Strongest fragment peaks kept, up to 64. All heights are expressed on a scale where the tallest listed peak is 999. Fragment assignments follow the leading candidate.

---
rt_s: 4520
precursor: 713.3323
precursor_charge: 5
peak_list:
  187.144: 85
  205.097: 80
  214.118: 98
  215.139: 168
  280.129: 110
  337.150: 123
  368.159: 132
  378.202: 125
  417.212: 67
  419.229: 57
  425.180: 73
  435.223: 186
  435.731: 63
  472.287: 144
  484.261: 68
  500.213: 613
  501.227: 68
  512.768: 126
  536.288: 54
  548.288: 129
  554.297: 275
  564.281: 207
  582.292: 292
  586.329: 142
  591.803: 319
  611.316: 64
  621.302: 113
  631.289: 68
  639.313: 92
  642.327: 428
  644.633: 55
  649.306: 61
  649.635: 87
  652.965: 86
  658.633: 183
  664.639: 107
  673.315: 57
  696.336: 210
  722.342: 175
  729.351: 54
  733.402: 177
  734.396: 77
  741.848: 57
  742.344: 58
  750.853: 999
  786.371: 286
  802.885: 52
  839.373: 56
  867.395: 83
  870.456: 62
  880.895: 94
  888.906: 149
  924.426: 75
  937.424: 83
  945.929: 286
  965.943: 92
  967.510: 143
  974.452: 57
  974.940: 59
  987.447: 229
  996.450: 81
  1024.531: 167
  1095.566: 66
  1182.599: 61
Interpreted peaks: 472.287 [y4]; 586.329 [y5]; 733.402 [y6]; 870.456 [y7]; 435.731 [y7^2]; 967.510 [y8]; 484.261 [y8^2]; 1024.531 [y9]; 512.768 [y9^2]; 1095.566 [y10]; 548.288 [y10^2]; 1182.599 [y11]; 591.803 [y11^2]; 642.327 [y12^2]; 722.342 [y13^2]; 750.853 [y14^2]; 786.371 [y15^2]; 214.118 [b2]; 501.227 [b5]; 729.351 [b13^2]; 802.885 [b14^2]; 888.906 [b16^2]; 945.929 [b17^2]; 996.450 [b18^2]; 664.639 [b18^3]; 741.848 [y14-H2O^2]; 742.344 [y14-NH3^2]; 987.447 [b18-H2O^2]; 187.144 [int. LT-CO]; 205.097 [int. GF]; 215.139 [int. LT]
Best match: [+43.0058]-GLTEGLHGFHVHEFGDNTAGC[+57.0215]TSAGPHFNPLSR, 0.99
PTMs: carbamylation on the N-terminus and carbamidomethylation on C21
Mass error: +0.5 ppm
Share of listed intensity explained: 56%
Protein: Superoxide dismutase [Cu-Zn] (SOD1, P00441)
Position in protein: 38-70
Protein's organism: Homo sapiens
Observed mass: 3561.625 Da

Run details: This one is from Homo sapiens. Sample details: strain: NB4; material: cells; medium: RPMI-1640; method: label-free nanoLC-MS/MS, Q Exactive, Top10 HCD. Protease used: trypsin. Fragmentation technique: HCD.